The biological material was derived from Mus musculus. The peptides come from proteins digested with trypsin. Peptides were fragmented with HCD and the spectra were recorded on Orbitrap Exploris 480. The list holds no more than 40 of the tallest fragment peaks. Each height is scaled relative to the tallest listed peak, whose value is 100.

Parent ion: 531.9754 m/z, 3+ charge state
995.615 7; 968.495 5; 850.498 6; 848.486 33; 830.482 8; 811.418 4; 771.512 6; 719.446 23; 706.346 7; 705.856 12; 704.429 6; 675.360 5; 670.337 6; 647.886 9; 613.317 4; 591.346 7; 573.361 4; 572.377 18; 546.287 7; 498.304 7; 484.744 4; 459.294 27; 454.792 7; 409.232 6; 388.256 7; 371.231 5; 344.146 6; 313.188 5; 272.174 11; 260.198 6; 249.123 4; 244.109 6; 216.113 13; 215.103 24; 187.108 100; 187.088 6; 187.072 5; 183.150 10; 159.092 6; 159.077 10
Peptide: GEILWSHLELLRK
Match confidence: 99%
Modified residues: none
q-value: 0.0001
Protein's organism: Mus musculus
Measured neutral mass: 1592.904 Da
Residues whose order the peaks leave open: G1-E2, L8-K13
Peak labels:
- a2, 159.077
- y10^2, 647.886
- y8, 995.615
- y9^2, 591.346
- y8^2, 498.304
- y7^2, 454.792
- immonium W, 159.092
- y11^2, 704.429
- y6, 771.512
- b2, 187.072